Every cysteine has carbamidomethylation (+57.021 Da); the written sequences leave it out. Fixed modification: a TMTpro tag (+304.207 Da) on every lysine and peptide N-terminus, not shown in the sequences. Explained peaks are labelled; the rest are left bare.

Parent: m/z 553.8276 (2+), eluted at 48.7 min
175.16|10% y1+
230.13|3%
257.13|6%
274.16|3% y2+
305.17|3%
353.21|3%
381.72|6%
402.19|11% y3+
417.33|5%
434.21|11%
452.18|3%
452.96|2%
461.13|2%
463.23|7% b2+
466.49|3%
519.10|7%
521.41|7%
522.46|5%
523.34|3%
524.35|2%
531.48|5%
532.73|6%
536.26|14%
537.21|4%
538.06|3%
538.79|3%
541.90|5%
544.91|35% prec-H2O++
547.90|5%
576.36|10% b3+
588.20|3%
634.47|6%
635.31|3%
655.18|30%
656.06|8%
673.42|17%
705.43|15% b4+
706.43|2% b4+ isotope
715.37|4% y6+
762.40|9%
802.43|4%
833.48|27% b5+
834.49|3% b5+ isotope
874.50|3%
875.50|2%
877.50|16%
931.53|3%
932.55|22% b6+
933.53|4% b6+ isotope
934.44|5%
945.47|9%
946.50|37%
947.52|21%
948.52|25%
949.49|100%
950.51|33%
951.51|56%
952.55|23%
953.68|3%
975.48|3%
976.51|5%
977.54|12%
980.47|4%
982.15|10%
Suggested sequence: SAIEQVR
P(correct): 99%
Calculated monoisotopic mass: 1105.6416 Da; Precursor mass error: -0.9 ppm; Matched intensity: 21%; Bonds covered: 6 of 6; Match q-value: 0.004; From protein: General transcription factor 3C polypeptide 1 (GTF3C1, Q12789); Species: Homo sapiens

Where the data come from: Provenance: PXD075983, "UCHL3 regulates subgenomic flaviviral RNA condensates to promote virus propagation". Derived from Homo sapiens. Recorded for this sample: strain: HEK293; material: streptavidin pulldown of cell lysate; extract: biotinylated proteins (BASU proximity labelling, streptavidin enrichment); mixed conditions: ZIKV sfRNA-BoxB or control RNA motif, Zika virus or mock infection. Digest: trypsin. Fragmentation was carried out by CID, with Q Exactive HF as the instrument. Low-resolution MS/MS; allow 0.5 m/z on fragment masses.